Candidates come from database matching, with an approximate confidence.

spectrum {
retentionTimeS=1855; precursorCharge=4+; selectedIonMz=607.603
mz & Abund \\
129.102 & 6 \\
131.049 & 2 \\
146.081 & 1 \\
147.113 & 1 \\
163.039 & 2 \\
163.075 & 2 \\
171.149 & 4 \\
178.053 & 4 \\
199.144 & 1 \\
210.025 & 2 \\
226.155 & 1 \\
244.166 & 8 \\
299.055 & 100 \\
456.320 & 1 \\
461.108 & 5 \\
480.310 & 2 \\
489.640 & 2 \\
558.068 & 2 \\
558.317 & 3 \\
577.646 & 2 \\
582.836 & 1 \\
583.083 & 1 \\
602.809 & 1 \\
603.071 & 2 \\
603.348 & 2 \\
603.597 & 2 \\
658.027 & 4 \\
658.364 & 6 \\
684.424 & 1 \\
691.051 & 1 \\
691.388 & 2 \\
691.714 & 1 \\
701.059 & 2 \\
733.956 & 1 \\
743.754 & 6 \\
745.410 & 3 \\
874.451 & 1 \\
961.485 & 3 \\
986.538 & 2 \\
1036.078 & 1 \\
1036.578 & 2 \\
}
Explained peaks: y1 (147.113) | y2 (244.166) | y4 (456.320) | y7 (745.410) | y8 (874.451) | y9 (961.485) | y16(3+) (577.646) | y19(3+) (701.059) | y20(3+) (743.754) | y20(4+) (558.068) | y21(4+) (582.836) | b2 (199.144) | b12(2+) (684.424) | b13(2+) (733.956) | b13(3+) (489.640) | b18(2+) (986.538) | b18(3+) (658.027) | b19(2+) (1036.078) | b19(3+) (691.051) | y1-18 (129.102) | y2-18 (226.155) | a2 (171.149) | precursor-17(4+) (603.348) | y20(4+) isotope (558.317) | y21(4+) isotope (583.083) | precursor-17(4+) isotope (603.597) | b18(3+) isotope (658.364) | b19(3+) isotope (691.388) | b19(2+) isotope (1036.578)
Sequence: VVKKIETRDGKLVSESSDVLPK [0.99]
PTMs: none
Bonds covered: 12 of 21
Taxon: Homo sapiens

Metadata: Species: Homo sapiens. Lysates: urea lysis, methanol/chloroform peptide extraction; supernatants acidified. Reduction/alkylation, Oasis HLB SPE. Nano-LC C18 (Poroshell 50 cm), 95 min gradient, Orbitrap Exploris 480 DDA, stepped HCD. Sample details: genotype: CPE knockout. These peptides were analyzed without prior protease digestion. The instrument used was Orbitrap Exploris 480.